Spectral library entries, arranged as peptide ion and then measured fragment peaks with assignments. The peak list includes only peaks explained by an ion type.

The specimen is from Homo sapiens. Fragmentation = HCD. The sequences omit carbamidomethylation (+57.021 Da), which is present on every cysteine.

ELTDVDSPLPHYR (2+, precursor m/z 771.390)
m/z:110.073; I:66; label:Imm-H
m/z:136.077; I:98; label:Imm-Y
m/z:175.120; I:185; label:y1
m/z:215.141; I:489; label:a2
m/z:217.084; I:285; label:internal-TD
m/z:225.125; I:153; label:b2-H2O
m/z:235.121; I:56; label:internal-PH
m/z:243.135; I:260; label:b2
m/z:326.173; I:136; label:b3-H2O
m/z:338.184; I:157; label:y2
m/z:441.203; I:320; label:b4-H2O
m/z:459.212; I:79; label:b4
m/z:555.271; I:95; label:y4-NH3
m/z:572.297; I:999; label:y4
m/z:782.431; I:644; label:y6
m/z:869.469; I:892; label:y7
m/z:984.494; I:875; label:y8
m/z:1083.569; I:280; label:y9
m/z:1198.591; I:238; label:y10
m/z:1299.637; I:159; label:y11
ID confidence: 99%

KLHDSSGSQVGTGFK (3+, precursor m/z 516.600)
m/z:110.072; I:62; label:Imm-H
m/z:129.102; I:272; label:y1-H2O
m/z:147.113; I:160; label:y1
m/z:216.098; I:91; label:internal-SQ
m/z:253.093; I:117; label:internal-HD
m/z:294.182; I:62; label:y2
m/z:351.204; I:172; label:y3
m/z:359.698; I:135; label:y7-H2O++
m/z:363.181; I:134; label:b7++
m/z:379.246; I:56; label:b3
m/z:397.695; I:107; label:b8-H2O++
m/z:406.703; I:178; label:b8++
m/z:452.251; I:123; label:y4
m/z:461.722; I:242; label:b9-H2O++
m/z:470.729; I:183; label:b9++
m/z:491.263; I:103; label:y5-H2O
m/z:509.273; I:999; label:y5
m/z:608.341; I:722; label:y6
m/z:719.372; I:272; label:y7-NH3
m/z:725.358; I:156; label:b7
m/z:736.399; I:104; label:y7
m/z:794.377; I:159; label:b8-H2O
m/z:812.387; I:169; label:b8
m/z:922.443; I:57; label:b9-H2O
m/z:940.456; I:263; label:b9
ID confidence: 99%

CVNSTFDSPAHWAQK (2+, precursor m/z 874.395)
m/z:133.043; I:141; label:a1
m/z:141.102; I:58; label:internal-PA-CO
m/z:147.113; I:60; label:y1
m/z:169.097; I:77; label:internal-PA
m/z:202.082; I:62; label:internal-NS
m/z:232.111; I:999; label:a2
m/z:257.160; I:52; label:y2-H2O
m/z:258.145; I:89; label:y2-NH3
m/z:260.106; I:392; label:b2
m/z:275.171; I:72; label:y2
m/z:346.208; I:181; label:y3
m/z:374.149; I:296; label:b3
m/z:443.171; I:50; label:b4-H2O
m/z:461.182; I:80; label:b4
m/z:532.288; I:274; label:y4
m/z:544.218; I:76; label:b5-H2O
m/z:669.346; I:195; label:y5
m/z:736.336; I:45; label:y13-NH3++
m/z:740.390; I:45; label:y6
m/z:744.848; I:125; label:y13++
m/z:837.437; I:347; label:y7
m/z:865.393; I:57; label:p-H2O++
m/z:865.886; I:113; label:p-NH3++
m/z:924.469; I:369; label:y8
m/z:1039.496; I:299; label:y9
m/z:1186.565; I:374; label:y10
m/z:1216.508; I:85; label:b11
m/z:1287.615; I:202; label:y11
m/z:1374.642; I:232; label:y12
m/z:1402.591; I:53; label:b12
m/z:1471.672; I:83; label:y13-NH3
m/z:1473.635; I:73; label:b13
m/z:1488.687; I:307; label:y13
ID confidence: 99%

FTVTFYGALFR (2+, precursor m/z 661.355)
m/z:120.082; I:790; label:Imm-F
m/z:136.077; I:405; label:Imm-Y
m/z:173.131; I:198; label:internal-TV-CO
m/z:175.121; I:176; label:y1
m/z:201.126; I:184; label:internal-TV
m/z:221.131; I:543; label:a2
m/z:231.115; I:612; label:b2-H2O
m/z:249.126; I:433; label:b2
m/z:322.190; I:86; label:y2
m/z:330.185; I:320; label:b3-H2O
m/z:431.233; I:93; label:b4-H2O
m/z:449.246; I:38; label:b4
m/z:506.315; I:85; label:y4
m/z:563.337; I:511; label:y5
m/z:726.401; I:822; label:y6
m/z:873.472; I:730; label:y7
m/z:974.521; I:999; label:y8
m/z:1073.585; I:527; label:y9
ID confidence: 99%

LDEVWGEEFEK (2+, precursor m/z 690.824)
m/z:129.103; I:44; label:y1-H2O
m/z:147.114; I:56; label:y1
m/z:159.093; I:93; label:Imm-W
m/z:201.125; I:275; label:a2
m/z:229.120; I:635; label:b2
m/z:245.079; I:153; label:internal-DE
m/z:258.145; I:40; label:y2-H2O
m/z:276.158; I:56; label:y2
m/z:316.117; I:47; label:internal-GEE
m/z:330.169; I:47; label:a3
m/z:344.148; I:137; label:internal-DEV
m/z:358.164; I:617; label:b3
m/z:373.155; I:34; label:internal-WGE
m/z:423.227; I:135; label:y3
m/z:429.237; I:96; label:a4
m/z:454.200; I:53; label:y7-NH3++
m/z:457.233; I:121; label:b4
m/z:502.195; I:40; label:internal-WGEE
m/z:534.259; I:34; label:y4-H2O
m/z:552.272; I:106; label:y4
m/z:643.311; I:39; label:b5
m/z:681.317; I:75; label:y5
m/z:738.336; I:606; label:y6
m/z:906.404; I:40; label:y7-H2O
m/z:924.416; I:999; label:y7
m/z:1023.485; I:213; label:y8
m/z:1152.531; I:152; label:y9
m/z:1267.557; I:100; label:y10
ID confidence: 99%

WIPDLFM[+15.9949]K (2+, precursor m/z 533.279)
m/z:129.103; I:24; label:y1-H2O
m/z:147.114; I:19; label:y1
m/z:159.093; I:107; label:Imm-W
m/z:185.094; I:21; label:internal-PD-CO
m/z:213.089; I:70; label:internal-PD
m/z:230.152; I:24; label:y2-CH4SO
m/z:272.178; I:999; label:a2
m/z:294.151; I:103; label:y2
m/z:300.173; I:98; label:b2
m/z:326.174; I:99; label:internal-IPD
m/z:351.697; I:45; label:y6-CH4SO++
m/z:377.222; I:45; label:y3-CH4SO
m/z:383.697; I:215; label:y6++
m/z:441.220; I:66; label:y3
m/z:473.247; I:51; label:internal-PDLF
m/z:490.306; I:69; label:y4-CH4SO
m/z:554.306; I:130; label:y4
m/z:605.336; I:28; label:y5-CH4SO
m/z:620.280; I:42; label:internal-PDLFM[+15.9949]
m/z:669.334; I:69; label:y5
m/z:702.388; I:501; label:y6-CH4SO
m/z:748.374; I:29; label:y6-H2O
m/z:766.386; I:693; label:y6
ID confidence: 99%